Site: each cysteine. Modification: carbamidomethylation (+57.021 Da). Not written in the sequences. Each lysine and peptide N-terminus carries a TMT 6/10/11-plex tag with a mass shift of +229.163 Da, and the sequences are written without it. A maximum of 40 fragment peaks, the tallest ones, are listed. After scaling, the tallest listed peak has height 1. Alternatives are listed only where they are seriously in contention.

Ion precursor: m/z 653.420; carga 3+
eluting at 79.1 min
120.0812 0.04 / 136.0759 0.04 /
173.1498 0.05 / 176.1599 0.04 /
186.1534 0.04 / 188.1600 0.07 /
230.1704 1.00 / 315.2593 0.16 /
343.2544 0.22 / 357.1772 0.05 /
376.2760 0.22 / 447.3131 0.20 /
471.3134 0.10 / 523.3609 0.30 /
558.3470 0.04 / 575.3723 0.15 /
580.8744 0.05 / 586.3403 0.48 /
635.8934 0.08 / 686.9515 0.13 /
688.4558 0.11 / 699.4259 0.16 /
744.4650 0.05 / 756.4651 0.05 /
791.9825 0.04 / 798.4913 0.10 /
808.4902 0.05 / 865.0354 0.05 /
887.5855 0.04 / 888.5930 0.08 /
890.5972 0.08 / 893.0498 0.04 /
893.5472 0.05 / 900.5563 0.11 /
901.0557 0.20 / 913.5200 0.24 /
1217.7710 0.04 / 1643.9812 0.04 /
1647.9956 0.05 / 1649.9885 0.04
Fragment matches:
376.28 y1 +K
447.31 y2 +A
575.37 y3 +Q
688.46 y4 +L
523.36 y5++ +K
580.87 y6++ +D
686.95 y8++ +LV
744.47 y9++ +D
808.49 y10++ +Q
343.25 b1 +L
471.31 b2 +Q
586.34 b3 +D
699.43 b4 +L
798.49 b5 +V
913.52 b6 +D
635.89 b7++ +K
756.47 b9++ +LQ
791.98 b10++ +A
315.26 a1
558.35 a3
357.18 internal-QDL
230.17 cleaved tag
Top hit: LQDLVDKLQAK, 90%
Modified residues: only the fixed ones; Formula: C80[13C]12H159N18[15N]3O24; Monoisotopic mass: 1957.2180 Da; Matched intensity: 78%; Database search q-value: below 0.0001; Neutral mass: 1957.238 Da; Residues whose order the peaks leave open: none

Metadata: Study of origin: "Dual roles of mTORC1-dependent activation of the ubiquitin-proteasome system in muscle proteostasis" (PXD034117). Origin (species): Mus musculus. Sample details: material: skeletal muscle. Protease used: trypsin. Acquisition was done on Q Exactive HF.